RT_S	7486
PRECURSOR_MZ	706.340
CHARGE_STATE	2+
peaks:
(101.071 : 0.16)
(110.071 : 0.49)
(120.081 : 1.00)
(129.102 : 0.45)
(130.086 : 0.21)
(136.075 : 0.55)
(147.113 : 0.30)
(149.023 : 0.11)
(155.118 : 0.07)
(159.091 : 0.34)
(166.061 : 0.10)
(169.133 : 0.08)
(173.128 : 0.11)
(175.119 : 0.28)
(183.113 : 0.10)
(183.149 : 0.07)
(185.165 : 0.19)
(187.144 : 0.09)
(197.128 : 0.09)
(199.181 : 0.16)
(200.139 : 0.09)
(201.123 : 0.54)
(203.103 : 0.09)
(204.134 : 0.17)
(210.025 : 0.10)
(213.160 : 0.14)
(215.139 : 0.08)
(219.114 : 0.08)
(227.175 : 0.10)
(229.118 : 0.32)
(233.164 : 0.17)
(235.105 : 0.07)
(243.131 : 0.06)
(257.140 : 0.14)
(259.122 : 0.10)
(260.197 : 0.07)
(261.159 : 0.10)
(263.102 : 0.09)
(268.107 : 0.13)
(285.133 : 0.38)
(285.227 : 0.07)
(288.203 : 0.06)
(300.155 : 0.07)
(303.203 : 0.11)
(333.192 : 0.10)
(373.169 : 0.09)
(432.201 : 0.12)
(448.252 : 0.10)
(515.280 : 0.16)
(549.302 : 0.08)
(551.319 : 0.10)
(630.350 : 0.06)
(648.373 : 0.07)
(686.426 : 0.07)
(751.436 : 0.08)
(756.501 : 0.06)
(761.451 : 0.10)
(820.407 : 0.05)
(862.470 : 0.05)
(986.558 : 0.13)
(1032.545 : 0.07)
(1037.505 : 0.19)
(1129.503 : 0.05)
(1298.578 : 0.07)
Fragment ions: 120.08 imm(F), 129.10 y1-H2O, 159.09 imm(W), 147.11 y1, 130.09 y1-NH3, 101.07 imm(Q), 551.32 y5, 751.44 y7, 260.20 y2, 862.47 y8-NH3
Shortlist:
  GSDSWQTVSGFLK [strong]
Elemental formula: C63H94N16O21; Theoretical neutral mass: 1410.6779 Da; Explained intensity: 28%; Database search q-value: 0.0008; Observed mass: 1410.665 Da; Residues whose order the peaks leave open: G1-Q6, T7-V8, S9-F11

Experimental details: The sample originates from Schistosoma mansoni. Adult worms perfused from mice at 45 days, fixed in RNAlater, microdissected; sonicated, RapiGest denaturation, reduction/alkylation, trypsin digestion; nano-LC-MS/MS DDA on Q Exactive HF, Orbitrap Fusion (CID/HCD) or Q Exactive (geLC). Recorded for this sample: material: male head; time: adult, 45 days after mouse infection; sex: male. The peptides result from digestion with trypsin.